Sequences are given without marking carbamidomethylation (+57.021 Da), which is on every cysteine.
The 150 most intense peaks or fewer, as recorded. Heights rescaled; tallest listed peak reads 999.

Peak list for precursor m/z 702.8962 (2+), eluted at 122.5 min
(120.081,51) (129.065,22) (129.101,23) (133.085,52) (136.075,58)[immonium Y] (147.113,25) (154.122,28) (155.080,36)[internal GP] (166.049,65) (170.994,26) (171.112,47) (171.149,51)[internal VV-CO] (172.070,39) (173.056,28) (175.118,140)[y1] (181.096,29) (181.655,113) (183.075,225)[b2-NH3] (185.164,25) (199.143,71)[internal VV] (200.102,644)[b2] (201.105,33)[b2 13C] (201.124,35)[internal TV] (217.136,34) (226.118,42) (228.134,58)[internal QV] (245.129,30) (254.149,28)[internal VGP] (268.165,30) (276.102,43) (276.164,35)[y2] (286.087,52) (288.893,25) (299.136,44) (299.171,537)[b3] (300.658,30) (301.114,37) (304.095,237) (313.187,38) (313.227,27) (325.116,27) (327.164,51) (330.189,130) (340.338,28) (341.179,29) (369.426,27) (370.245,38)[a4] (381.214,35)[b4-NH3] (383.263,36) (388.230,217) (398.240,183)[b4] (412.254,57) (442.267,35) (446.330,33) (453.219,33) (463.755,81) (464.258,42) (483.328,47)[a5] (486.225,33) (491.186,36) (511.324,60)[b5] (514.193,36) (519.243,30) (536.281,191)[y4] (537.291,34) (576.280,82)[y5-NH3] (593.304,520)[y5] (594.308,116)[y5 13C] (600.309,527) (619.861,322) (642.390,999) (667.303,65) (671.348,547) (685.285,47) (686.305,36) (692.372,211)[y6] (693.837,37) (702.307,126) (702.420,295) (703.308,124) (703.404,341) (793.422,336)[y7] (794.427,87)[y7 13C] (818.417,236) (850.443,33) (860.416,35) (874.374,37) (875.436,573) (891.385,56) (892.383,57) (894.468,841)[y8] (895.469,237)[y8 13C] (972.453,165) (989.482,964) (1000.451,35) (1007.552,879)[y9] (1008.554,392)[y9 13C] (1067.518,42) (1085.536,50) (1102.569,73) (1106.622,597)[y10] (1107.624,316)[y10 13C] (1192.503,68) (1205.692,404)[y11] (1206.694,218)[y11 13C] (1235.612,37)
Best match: AQVVLTTVGPYTR
Conf.: high, 99%
Alternatives: none
Mods: none
Chemical formula: C63H105N17O19
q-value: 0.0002
Precursor neutral mass: 1403.778 Da
Order not shown by the fragments: A1-Q2, P10-Y11
Another precursor seems to contribute: GDMINGFAPDAAAR, charge 2, m/z 703.33; its peaks: 173.056 b2 | 304.095 b3 | 388.230 y4 | 600.309 y6 | 671.348 y7 | 818.417 y8 | 875.436 y9 | 989.482 y10 | 1102.569 y11

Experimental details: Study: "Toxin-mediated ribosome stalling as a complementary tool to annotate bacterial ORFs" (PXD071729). Sample organism: Mycobacterium tuberculosis H37Rv. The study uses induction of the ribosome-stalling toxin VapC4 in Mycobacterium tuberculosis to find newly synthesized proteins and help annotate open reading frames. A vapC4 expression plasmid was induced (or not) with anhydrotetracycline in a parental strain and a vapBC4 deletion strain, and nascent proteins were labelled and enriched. Cleaved with trypsin. The mass spectrometer used for acquisition was Orbitrap Eclipse.